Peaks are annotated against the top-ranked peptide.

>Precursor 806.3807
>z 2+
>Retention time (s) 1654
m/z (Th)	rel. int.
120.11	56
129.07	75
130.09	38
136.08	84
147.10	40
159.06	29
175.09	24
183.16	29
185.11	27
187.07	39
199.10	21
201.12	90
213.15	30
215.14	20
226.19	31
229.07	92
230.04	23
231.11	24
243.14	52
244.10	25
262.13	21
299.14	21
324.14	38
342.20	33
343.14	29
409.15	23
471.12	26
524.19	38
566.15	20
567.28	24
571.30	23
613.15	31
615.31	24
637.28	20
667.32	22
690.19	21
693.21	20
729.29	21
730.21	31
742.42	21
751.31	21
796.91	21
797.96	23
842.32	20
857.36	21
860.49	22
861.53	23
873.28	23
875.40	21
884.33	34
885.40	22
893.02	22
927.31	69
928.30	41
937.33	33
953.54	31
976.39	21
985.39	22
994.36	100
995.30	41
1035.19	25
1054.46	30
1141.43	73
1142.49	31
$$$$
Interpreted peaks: 147.10 [y1 +K]; 262.13 [y2 +D]; 409.15 [y3 +F]; 524.19 [y4 +D]; 637.28 [y5 +I]; 751.31 [y6 +N]; 937.33 [y8 +GE]; 994.36 [y9 +G]; 1141.43 [y10 +F]; 571.30 [y10++]; 229.07 [b2 +EV]; 342.20 [b3 +I]; 471.12 [b4 +E]; 129.07 [y1-H2O]; 976.39 [y9-H2O]; 324.14 [b3-H2O]; 201.12 [a2]; 120.11 [immonium F]; 995.30 [y9 iso1]; 1142.49 [y10 iso1]
What it could be:
#1 EVIEFGGENIDFDK, 0.99
Chemical formula: C72H106N16O26
Mass error: +0.3 ppm
Backbone bonds with an ion: 11 of 13
Protein match: GEO08380p1 (RPA3, Q9VYW3)
Organism: Drosophila melanogaster
Measured neutral mass: 1610.747 Da
Stretches of unproven order: E1-V2, G7-E8

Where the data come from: The study's record names Drosophila melanogaster and Homo sapiens. Experimental condition: strain: S2. Digestion of the proteins employed trypsin. Measurements were performed with Orbitrap Fusion as the instrument. Fragment tolerance: 0.5 m/z.